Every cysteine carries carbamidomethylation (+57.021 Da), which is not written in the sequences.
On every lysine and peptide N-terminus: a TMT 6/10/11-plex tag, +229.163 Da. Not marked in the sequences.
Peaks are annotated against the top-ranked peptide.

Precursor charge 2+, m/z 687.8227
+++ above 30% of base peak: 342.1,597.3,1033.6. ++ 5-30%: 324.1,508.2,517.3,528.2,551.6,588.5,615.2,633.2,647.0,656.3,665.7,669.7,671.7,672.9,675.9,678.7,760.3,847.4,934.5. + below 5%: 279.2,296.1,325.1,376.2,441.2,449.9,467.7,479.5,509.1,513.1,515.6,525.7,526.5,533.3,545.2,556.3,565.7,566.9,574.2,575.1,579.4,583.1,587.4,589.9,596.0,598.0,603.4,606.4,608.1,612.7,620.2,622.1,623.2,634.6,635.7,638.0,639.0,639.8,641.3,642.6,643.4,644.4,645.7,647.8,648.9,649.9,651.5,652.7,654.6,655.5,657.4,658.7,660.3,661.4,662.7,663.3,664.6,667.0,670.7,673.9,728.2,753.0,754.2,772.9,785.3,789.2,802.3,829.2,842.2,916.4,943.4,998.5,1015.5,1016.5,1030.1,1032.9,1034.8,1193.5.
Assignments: 324.1 [y(2)-H2O] | 342.1 [y(2)] | 441.2 [y(3)] | 528.2 [y(4)] | 615.2 [y(5)] | 678.7 [precursor-H2O++] | 760.3 [b(5)] | 847.4 [b(6)] | 934.5 [b(7)] | 1015.5 [b(8)-H2O] | 1033.6 [b(8)] | 1193.5 [b(9)]
Candidates, best first: {"SESNLSSVCY": 0.99}
Modifications: only the fixed ones
Mass error: -2.0 ppm
Matched intensity: 41%
Bonds covered: 5 of 9
Protein match: Adaptor protein, phosphotyrosine interacting with PH domain and leucine zipper 1 (Appl1, A0ABK0M7T7)
Position in protein: 607-616
Organism: Rattus norvegicus
Cleavage: one end was not made by the enzyme

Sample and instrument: The sample derives from Rattus norvegicus. Sample conditions: strain: Han Wistar (RjHan:WI); time: 12 weeks on diet; diet: CDAA and CSAA animals mixed in one TMT plex. Proteolysis: trypsin. Spectra were recorded on Orbitrap Fusion Lumos using CID fragmentation. The fragment scans are low resolution (about ±0.5 m/z).